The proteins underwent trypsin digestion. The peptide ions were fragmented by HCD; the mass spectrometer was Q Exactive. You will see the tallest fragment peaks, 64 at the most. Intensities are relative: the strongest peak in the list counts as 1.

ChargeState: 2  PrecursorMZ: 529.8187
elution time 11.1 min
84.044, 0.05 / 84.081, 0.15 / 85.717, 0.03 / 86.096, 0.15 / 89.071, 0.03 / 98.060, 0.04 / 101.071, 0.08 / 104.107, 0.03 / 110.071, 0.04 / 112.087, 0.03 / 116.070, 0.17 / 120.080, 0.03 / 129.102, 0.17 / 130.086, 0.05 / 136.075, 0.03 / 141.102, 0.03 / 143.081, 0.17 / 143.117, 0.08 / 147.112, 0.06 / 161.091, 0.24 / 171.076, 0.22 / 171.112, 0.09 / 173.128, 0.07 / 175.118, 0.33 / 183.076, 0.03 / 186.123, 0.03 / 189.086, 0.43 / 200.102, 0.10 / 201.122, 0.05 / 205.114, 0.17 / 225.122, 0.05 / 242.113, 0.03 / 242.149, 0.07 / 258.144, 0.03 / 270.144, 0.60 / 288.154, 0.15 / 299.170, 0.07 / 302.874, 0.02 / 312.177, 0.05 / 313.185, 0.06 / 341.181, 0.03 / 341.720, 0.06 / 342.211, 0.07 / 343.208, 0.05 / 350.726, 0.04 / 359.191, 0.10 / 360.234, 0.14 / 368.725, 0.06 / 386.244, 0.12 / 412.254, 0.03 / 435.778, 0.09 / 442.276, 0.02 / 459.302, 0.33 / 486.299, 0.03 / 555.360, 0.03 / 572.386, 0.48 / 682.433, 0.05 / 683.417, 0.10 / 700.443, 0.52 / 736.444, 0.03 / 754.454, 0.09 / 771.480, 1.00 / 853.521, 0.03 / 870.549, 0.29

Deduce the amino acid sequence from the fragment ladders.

The 2+ precursor at m/z 529.8187 corresponds to a neutral mass of 1057.623 Da.

Reading from the C-terminal end, the y series starts at water plus a proton (19.018):
y1 175.118: +156.100 = R
y2 360.234: +185.116 = K(+57.02)
y3 459.302: +99.068 = V
y4 572.386: +113.084 = L/I
y5 700.443: +128.057 = Q
y6 771.480: +71.037 = A
y7 870.549: +99.069 = V
Whole peptide (MH+) minus the last y ion: 188.08 = a gap consistent with G + M, or S + T

b fragments, read from the N-terminus, starting with one proton (1.007):
b2 189.086: +188.079 = a gap consistent with G + M, or S + T
b3 288.154: +99.068 = V
b4 359.191: +71.037 = A

These steps get as far as [188.079 Da]VAQLVK[Carbamidomethyl]R, leaving the gaps open. Mass does not tell L from I, so L stands for either.

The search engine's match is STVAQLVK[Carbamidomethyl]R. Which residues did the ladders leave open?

188.079 Da is ST, whose residues add up to 188.080.
Total: 1057.624 Da calculated, 1057.623 Da from the precursor.

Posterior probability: 0.90
Peak identities:
84.044  immonium Q-NH3
86.096  immonium L/I
101.071  immonium Q
112.087  immonium R-NH3
143.117  int(VA-CO)
161.091  a2
171.076  b2-H2O
171.112  int(VA)
173.128  int(TV-CO)
175.118  y1
189.086  b2
200.102  int(AQ)
201.122  int(TV)
242.149  int(QL)
270.144  b3-H2O
288.154  b3
299.170  int(VAQ)
313.185  int(AQL)
341.181  b4-H2O
342.211  y5-NH3^2+
343.208  y2-NH3
350.726  y5^2+
359.191  b4
360.234  y2
386.244  y6^2+
412.254  int(VAQL)
435.778  y7^2+
442.276  y3-NH3
459.302  y3
486.299  y8^2+
555.360  y4-NH3
572.386  y4
683.417  y5-NH3
700.443  y5
754.454  y6-NH3
771.480  y6
853.521  y7-NH3
870.549  y7